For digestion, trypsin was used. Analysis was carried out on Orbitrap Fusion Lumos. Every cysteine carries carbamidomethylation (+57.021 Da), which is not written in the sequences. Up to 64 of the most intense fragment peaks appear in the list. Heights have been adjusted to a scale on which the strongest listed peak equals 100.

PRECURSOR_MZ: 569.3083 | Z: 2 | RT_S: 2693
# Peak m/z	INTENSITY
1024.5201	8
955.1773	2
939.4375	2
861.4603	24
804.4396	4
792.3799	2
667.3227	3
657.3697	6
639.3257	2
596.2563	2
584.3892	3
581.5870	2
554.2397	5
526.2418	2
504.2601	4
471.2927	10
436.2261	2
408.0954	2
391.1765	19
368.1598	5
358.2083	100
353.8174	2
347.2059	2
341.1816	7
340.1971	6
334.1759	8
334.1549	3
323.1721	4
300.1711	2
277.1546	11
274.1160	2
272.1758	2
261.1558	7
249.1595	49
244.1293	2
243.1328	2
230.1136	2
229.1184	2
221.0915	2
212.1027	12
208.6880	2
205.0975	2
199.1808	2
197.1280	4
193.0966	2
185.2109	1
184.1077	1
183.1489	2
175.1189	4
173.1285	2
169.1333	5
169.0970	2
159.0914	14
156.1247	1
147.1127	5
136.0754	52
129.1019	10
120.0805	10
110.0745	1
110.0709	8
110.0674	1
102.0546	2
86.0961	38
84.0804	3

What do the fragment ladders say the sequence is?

The neutral mass of the precursor (m/z 569.3083, 2+) is 1136.602 Da.

From the C-terminus, the y series, with water plus one proton (19.018) as its origin:
y1 147.1127: +128.0949 = K
y2 261.1558: +114.0431 = N
y3 358.2083: +97.0525 = P
y4 471.2927: +113.0844 = L/I
y5 657.3697: +186.0770 = W
y6 804.4396: +147.0699 = F
y7 861.4603: +57.0207 = G
y8 1024.5201: +163.0598 = Y
From the final y ion to the full peptide (MH+): 113.09 = L/I

From the N-terminus, the b series, with one proton (1.007) as its origin:
b2 277.1546: +276.1473 = maybe L/I + Y; order not shown
b3 334.1759: +57.0213 = G
b5 667.3227: +333.1468 = maybe F + W; order not shown

Matched peptide: IYGFWIPNK. Calculated mass: 1136.602 Da. The masses do not tell L from I, so that choice is not read from the ladders.

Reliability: 0.99
Fragment assignments: imm. K-NH3 84.0804, imm. L/I 86.0961, imm. F 120.0805, y1-H2O 129.1019, imm. Y 136.0754, y1 147.1127, imm. W 159.0914, int PN-CO 184.1077, int YG-CO 193.0966, int GF 205.0975, int PN 212.1027, int YG 221.0915, y2-NH3 244.1293, a2 249.1595, y2 261.1558, int WI-CO 272.1758, b2 277.1546, int WI 300.1711, int FW 334.1549, b3 334.1759, y3-H2O 340.1971, y3-NH3 341.1816, y3 358.2083, int YGF 368.1598, int GFW 391.1765, y4 471.2927, int GFWI 504.2601, int YGFW 554.2397, a5 639.3257, y5 657.3697, b5 667.3227, y6 804.4396, y7 861.4603, y8 1024.5201